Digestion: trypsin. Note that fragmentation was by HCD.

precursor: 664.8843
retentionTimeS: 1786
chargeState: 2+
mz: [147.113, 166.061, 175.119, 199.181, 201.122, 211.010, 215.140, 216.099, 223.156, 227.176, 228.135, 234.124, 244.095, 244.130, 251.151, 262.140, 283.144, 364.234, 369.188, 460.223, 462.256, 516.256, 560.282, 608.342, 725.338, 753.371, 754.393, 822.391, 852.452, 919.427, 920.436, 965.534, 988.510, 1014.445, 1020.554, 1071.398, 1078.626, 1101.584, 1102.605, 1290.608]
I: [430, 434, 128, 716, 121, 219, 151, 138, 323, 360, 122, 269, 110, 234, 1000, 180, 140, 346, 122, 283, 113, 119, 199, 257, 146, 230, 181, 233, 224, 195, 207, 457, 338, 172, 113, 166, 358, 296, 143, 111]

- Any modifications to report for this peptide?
  No.

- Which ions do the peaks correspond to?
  {"y1+ +K": 147.113, "y2+ +D": 262.140, "y4+ +TV": 462.256, "y7+ +YNI": 852.452, "y8+ +L": 965.534, "y9+ +I": 1078.626, "y10++ +H": 608.342, "b2+ +IH": 251.151, "b3+ +I": 364.234, "y2-H2O+": 244.130, "a2+": 223.156}

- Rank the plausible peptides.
  1. IHILYNITVDK - very high

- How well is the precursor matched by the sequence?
  Expected m/z 664.8823; deviation +3.1 ppm.